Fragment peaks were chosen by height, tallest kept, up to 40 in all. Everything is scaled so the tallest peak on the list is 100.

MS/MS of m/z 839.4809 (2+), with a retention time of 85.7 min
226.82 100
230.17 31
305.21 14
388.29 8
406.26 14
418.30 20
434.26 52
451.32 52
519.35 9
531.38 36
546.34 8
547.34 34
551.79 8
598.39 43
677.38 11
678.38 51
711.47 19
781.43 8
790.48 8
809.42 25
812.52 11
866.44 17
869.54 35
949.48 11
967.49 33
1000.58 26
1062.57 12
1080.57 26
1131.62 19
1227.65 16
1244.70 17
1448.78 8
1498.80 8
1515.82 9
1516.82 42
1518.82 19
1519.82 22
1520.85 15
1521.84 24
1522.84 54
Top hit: (tmtpro)-ELMMGTIFK(tmtpro)
Match confidence: 75%
Could also be: (tmtpro)-ELMMGTLFK(tmtpro) [25%]
Leucine and isoleucine cannot be told apart here.
Observed mass: 1676.947 Da
Identified fragments (first sequence):
305.21	cleaved tag
406.26	a1
434.26	b1
451.32	y1
519.35	a2
547.34	b2
598.39	y2
678.38	b3
711.47	y3
781.43	a4
809.42	b4
812.52	y4
866.44	b5
869.54	y5
949.48	b6-H2O
967.49	b6
1000.58	y6
1062.57	b7-H2O
1080.57	b7
1131.62	y7
1227.65	b8
1244.70	y8

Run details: The sample comes from Bdellovibrio bacteriovorus HD100. Sample details: strain: HD100 and K-12 MG1655; material: cell pellet; genotype: wild type; medium: Ca/HEPES buffer. The digest was prepared with trypsin. Data were collected on Orbitrap Fusion Lumos.